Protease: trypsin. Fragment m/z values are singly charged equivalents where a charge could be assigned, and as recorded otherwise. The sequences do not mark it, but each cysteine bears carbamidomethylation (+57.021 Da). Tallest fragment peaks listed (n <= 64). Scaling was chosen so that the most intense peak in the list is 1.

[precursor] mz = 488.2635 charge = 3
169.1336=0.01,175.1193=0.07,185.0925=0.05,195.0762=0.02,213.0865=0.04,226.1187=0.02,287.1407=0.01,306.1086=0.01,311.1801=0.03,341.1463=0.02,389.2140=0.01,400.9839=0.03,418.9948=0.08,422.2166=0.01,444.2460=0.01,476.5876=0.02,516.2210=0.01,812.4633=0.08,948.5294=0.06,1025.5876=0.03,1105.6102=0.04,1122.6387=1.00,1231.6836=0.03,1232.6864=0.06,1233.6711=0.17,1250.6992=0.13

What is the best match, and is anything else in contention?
{"DPQPGRPVNIVDR": "99%"}

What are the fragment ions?
175.1193 (y1), 389.2140 (y3), 812.4633 (y7), 1025.5876 (y9), 1122.6387 (y10), 1250.6992 (y11), 213.0865 (b2), 341.1463 (b3), 1105.6102 (y10-NH3), 1232.6864 (y11-H2O), 1233.6711 (y11-NH3), 195.0762 (b2-H2O), 185.0925 (a2), 226.1187 (PQ internal)

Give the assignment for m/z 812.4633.
At m/z 812.4633: y7, corresponding to the last 7 residues (PVNIVDR), charge 1+.

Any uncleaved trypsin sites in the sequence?
Zero.

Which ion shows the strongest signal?
Peak m/z 1122.6387 -> y10: the last 10 residues (PGRPVNIVDR), charge 1+.